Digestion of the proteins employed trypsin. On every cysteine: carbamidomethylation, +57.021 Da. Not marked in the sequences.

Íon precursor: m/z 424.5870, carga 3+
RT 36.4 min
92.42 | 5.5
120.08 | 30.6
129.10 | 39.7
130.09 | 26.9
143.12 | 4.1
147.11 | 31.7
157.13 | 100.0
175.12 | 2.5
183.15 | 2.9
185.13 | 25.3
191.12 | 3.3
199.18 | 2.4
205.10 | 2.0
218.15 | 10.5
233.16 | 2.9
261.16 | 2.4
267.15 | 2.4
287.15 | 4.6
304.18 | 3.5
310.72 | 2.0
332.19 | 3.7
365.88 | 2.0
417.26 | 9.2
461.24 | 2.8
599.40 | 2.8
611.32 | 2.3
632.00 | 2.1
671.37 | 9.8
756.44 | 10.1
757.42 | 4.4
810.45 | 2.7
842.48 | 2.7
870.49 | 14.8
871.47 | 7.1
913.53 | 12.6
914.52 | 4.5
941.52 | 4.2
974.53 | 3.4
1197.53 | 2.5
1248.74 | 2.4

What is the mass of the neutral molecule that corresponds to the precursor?
Taking the proton mass 1.00728 off the m/z and then multiplying by 3 gives 1270.739 Da.

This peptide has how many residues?
11 residues in total.

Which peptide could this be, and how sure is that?
ALLFRPLENAK, secure, 99%

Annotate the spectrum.
- 147.11: y1
- 218.15: y2
- 332.19: y3
- 461.24: y4
- 671.37: y6
- 185.13: b2
- 129.10: y1-H2O
- 130.09: y1-NH3
- 810.45: y7-NH3
- 157.13: a2
- 233.16: int. LF-CO
- 261.16: int. LF
- 304.18: int. FR
- 417.26: int. LFR
- 120.08: Imm-F

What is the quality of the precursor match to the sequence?
Theory gives m/z 424.5872; the error is then -0.5 ppm.

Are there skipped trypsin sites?
No missed sites.